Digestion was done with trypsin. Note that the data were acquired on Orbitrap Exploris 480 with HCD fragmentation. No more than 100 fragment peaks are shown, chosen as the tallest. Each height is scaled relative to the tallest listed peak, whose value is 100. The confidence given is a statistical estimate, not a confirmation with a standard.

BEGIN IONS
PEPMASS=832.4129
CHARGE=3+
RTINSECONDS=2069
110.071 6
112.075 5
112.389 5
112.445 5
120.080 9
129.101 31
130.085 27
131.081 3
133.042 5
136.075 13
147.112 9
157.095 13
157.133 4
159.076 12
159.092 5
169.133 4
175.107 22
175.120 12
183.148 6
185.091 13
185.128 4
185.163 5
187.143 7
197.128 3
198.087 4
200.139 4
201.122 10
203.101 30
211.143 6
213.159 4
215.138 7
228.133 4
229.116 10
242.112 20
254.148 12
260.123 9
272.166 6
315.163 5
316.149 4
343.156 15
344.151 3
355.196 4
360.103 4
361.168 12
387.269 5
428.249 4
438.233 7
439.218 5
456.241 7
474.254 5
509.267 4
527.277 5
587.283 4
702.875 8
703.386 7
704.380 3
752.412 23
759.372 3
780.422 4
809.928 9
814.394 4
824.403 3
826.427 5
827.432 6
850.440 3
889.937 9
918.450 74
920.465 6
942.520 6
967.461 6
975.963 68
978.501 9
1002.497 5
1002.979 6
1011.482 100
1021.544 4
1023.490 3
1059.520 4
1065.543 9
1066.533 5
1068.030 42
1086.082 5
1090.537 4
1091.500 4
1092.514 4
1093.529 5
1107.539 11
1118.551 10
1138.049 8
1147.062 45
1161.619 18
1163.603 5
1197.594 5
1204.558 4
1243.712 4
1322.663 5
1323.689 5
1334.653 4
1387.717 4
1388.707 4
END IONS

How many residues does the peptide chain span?
It has 23 residues.

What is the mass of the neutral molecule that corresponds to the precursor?
2494.217 Da, i.e. (m/z − 1.00728) × 3.

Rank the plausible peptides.
TTGTLADGC(cam)DVSRPGNLTYEIVR (99%)

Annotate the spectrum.
131.081 (int TG-CO) | 133.042 (imm C(cam)) | 136.075 (imm Y) | 157.133 (int LA-CO) | 159.076 (int TG) | 175.107 (a2) | 175.120 (y1) | 185.091 (b2-H2O) | 185.128 (int LA) | 185.163 (int IV-CO) | 187.143 (int TL-CO) | 197.128 (int TL-H2O) | 200.139 (int NL-CO) | 203.101 (b2) | 213.159 (int IV) | 215.138 (int TL) | 228.133 (int NL) | 242.112 (b3-H2O) | 260.123 (b3) | 343.156 (b4-H2O) | 361.168 (b4) | 387.269 (y3) | 456.241 (b5-H2O) | 474.254 (b5) | 527.277 (b6-H2O) | 702.875 (y12++) | 752.412 (y13++) | 780.422 (y6) | 809.928 (y14++) | 889.937 (y15++) | 918.450 (y16++) | 967.461 (y17-NH3++) | 975.963 (y17++) | 1002.979 (y18-NH3++) | 1011.482 (y18++) | 1059.520 (y19-NH3++) | 1068.030 (y19++) | 1118.551 (y20++) | 1138.049 (y21-H2O++) | 1147.062 (y21++) | 1161.619 (y10) | 1197.594 (y22++) | 1387.717 (y12-NH3)

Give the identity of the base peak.
The ion y18++ gives the peak at m/z 1011.482; it corresponds to the last 18 residues (ADGCDVSRPGNLTYEIVR), charge 2+.

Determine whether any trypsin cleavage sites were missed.
Zero missed sites.

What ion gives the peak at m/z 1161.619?
m/z 1161.619 corresponds to y10, i.e. the last 10 residues (PGNLTYEIVR), charge 1+.